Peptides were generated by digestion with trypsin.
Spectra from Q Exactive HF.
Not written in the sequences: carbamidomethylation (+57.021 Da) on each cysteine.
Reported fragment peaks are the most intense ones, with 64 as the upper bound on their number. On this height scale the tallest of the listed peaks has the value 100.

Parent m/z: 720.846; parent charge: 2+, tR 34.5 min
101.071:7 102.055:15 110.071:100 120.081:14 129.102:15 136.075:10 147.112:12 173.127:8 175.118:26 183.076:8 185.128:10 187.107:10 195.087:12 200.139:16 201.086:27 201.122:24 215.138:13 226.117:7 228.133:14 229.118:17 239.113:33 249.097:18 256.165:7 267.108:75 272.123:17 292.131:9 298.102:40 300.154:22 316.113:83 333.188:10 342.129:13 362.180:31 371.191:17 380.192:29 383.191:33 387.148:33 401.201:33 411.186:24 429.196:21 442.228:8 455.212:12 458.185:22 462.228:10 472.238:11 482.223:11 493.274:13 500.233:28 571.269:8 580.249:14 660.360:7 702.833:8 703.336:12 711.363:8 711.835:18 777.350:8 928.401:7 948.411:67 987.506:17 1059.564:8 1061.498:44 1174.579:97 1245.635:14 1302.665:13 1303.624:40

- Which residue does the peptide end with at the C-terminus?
  Arginine [R].

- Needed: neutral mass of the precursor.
  From (m/z − 1.00728) × 2 we get 1439.677 Da.

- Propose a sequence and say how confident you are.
  HELLGNWEESAR - 99%

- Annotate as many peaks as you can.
  m/z 175.118: y1 +R
m/z 333.188: y3 +SA
m/z 462.228: y4 +E
m/z 777.350: y6 +WE
m/z 948.411: y8 +GN
m/z 1061.498: y9 +L
m/z 1174.579: y10 +L
m/z 1303.624: y11 +E
m/z 267.108: b2 +HE
m/z 380.192: b3 +L
m/z 493.274: b4 +L
m/z 249.097: b2-H2O
m/z 362.180: b3-H2O
m/z 239.113: a2
m/z 711.835: prec-H2O^2
m/z 102.055: Imm-E
m/z 110.071: Imm-H